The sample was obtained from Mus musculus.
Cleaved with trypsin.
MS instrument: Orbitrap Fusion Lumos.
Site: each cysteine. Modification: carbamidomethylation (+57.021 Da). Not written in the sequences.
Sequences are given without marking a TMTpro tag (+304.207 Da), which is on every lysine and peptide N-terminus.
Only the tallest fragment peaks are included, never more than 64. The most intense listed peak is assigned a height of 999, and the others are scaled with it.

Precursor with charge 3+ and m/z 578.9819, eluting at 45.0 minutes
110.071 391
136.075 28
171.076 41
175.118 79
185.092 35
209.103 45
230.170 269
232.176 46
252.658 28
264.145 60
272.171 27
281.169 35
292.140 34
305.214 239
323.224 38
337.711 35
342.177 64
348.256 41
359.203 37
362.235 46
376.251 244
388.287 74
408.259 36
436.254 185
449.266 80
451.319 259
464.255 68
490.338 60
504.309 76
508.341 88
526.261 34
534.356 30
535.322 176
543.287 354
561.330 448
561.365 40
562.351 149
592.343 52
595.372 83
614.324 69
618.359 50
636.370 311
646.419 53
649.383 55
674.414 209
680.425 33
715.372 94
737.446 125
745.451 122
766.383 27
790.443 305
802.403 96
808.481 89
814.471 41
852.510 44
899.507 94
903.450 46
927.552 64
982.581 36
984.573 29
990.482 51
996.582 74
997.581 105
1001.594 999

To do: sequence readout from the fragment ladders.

Precursor m/z 578.9819 at 3+ works out to 1733.924 Da neutral mass.

Take water plus a proton (19.018) as the start and read the y series from the C-terminus:
y1 175.118: +156.100 = R
y3 359.203: +184.085 = a mass that would fit P + S
y5 543.287: +184.084 = a mass that would fit P + S
y6 614.324: +71.037 = A
y7 715.372: +101.048 = T
y8 802.403: +87.031 = S
y9 903.450: +101.047 = T
y10 990.482: +87.032 = S
Subtract the last y ion from the whole peptide (MH+): 744.45 = a stretch that the mass alone does not identify

b series, read from the N-terminus, beginning at a proton (1.007):
b1 376.251: +375.244 = A with the terminal +304.21
b2 504.309: +128.058 = Q
b3 561.330: +57.021 = G
b4 674.414: +113.084 = L/I
b5 745.451: +71.037 = A

The steps fix AQGLASTSTA[gap 184.084][gap 184.085]R, where a mass stands for residues that they leave open. Mass does not tell L from I, so L stands for either.

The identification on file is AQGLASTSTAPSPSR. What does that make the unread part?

184.084 = PS (calculated 184.085)
184.085 = PS (calculated 184.085)
Peptide mass: 1733.923 Da (calculated).

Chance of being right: 0.99
Marked peaks: 175.12: y1; 305.21: tag ion; 342.18: y3-NH3; 348.26: a1; 359.20: y3; 376.25: b1; 504.31: b2; 526.26: y5-NH3; 543.29: y5; 561.33: b3; 614.32: y6; 646.42: a4; 674.41: b4; 715.37: y7; 745.45: b5; 802.40: y8; 814.47: b6-H2O; 903.45: y9; 990.48: y10